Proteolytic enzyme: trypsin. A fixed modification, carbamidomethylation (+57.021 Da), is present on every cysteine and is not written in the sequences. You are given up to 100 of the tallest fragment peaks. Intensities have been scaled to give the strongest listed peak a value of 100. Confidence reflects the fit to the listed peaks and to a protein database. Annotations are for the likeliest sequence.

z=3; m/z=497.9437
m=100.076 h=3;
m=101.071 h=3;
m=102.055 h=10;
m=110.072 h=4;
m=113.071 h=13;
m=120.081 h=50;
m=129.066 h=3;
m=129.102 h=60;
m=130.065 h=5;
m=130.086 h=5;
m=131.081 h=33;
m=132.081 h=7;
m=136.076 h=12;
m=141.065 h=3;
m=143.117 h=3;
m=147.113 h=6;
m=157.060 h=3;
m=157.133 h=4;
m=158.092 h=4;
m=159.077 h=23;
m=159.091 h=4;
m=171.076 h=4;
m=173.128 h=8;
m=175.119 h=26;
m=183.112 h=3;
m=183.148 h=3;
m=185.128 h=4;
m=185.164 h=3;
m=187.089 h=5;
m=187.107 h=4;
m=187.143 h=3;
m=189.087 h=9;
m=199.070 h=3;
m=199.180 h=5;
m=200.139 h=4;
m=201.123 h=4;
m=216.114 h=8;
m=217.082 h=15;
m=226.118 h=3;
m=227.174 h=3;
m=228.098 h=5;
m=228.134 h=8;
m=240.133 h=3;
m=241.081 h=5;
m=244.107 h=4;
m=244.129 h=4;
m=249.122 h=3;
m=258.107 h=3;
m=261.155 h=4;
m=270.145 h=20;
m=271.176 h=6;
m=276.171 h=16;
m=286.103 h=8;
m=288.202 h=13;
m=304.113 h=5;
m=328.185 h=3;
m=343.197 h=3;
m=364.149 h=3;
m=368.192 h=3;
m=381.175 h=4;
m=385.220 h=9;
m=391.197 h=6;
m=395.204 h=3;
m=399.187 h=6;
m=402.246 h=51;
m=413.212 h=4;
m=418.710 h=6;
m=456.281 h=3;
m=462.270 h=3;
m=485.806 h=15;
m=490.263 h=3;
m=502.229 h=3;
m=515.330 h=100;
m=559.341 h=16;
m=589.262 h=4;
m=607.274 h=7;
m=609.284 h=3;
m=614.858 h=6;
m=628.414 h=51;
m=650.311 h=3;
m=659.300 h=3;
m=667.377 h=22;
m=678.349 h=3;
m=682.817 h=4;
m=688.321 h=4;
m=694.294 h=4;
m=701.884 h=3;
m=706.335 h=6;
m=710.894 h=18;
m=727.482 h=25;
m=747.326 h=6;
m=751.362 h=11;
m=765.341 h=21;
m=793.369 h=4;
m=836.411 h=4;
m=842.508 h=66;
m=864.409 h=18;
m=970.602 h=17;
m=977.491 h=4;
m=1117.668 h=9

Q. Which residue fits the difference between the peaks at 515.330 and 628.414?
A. The residue mass of leucine or isoleucine (L/I) is 113.084, which matches the gap of 113.084.

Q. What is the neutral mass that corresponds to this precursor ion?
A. 1490.809 Da, obtained as 3 × (m/z − 1.00728).

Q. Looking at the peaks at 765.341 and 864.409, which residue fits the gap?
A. The peaks are 99.068 apart, matching valine (V) with residue mass 99.068.

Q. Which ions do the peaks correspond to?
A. 175.119 -> y_1 +R; 288.202 -> y_2 +L; 402.246 -> y_3 +N; 515.330 -> y_4 +L; 628.414 -> y_5 +L; 727.482 -> y_6 +V; 842.508 -> y_7 +D; 970.602 -> y_8 +K; 485.806 -> y_8²⁺; 1117.668 -> y_9 +F; 559.341 -> y_9²⁺; 667.377 -> y_11²⁺ +SE; 710.894 -> y_12²⁺ +S; 159.077 -> b_2 +AS; 650.311 -> b_6; 765.341 -> b_7 +D; 864.409 -> b_8 +V; 977.491 -> b_9 +L; 158.092 -> y_1-NH3; 271.176 -> y_2-NH3; 385.220 -> y_3-NH3; 614.858 -> y_10-H2O²⁺; 701.884 -> y_12-H2O²⁺; 141.065 -> b_2-H2O; 228.098 -> b_3-H2O; 747.326 -> b_7-H2O; 131.081 -> a_2; 836.411 -> a_8; 189.087 -> internal SE-CO; 199.070 -> internal SE-H2O; 199.180 -> internal LL-CO; 200.139 -> internal LN-CO; 217.082 -> internal SE; 227.174 -> internal LL; 228.134 -> internal LN; 244.129 -> internal KD; 276.171 -> internal FK; 286.103 -> internal SSE-H2O; 304.113 -> internal SSE; 328.185 -> internal DVL; 343.197 -> internal KDV; 364.149 -> internal SEF; 391.197 -> internal FKD; 456.281 -> internal KDVL; 490.263 -> internal FKDV; 102.055 -> Imm-E; 120.081 -> Imm-F

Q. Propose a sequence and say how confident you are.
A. ASSEFKDVLLNLR
Reliability: confident